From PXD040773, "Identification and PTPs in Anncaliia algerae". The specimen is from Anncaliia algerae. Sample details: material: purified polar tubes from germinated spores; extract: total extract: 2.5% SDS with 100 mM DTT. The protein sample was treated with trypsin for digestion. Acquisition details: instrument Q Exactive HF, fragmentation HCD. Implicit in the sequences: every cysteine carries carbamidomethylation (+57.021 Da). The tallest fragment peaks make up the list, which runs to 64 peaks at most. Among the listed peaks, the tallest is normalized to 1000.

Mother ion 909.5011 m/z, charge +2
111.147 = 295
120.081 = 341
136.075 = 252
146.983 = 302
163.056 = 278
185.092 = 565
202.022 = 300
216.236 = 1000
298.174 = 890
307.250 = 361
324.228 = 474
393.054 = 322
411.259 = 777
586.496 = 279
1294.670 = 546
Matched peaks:
ion	m/z
y12+	1294.67
b2+ +SP	185.09
b3+ +I	298.17
b4+ +L	411.26
int PIL	324.23
imm Y	136.08
Best candidate: SPILLGVAESLNYNVTK
Confidence: highly likely
Other contenders: -
From protein: Polar tube protein 2 (H312_03393, A0A059EWU7)
Organism: Anncaliia algerae
Termini: one end was not made by the enzyme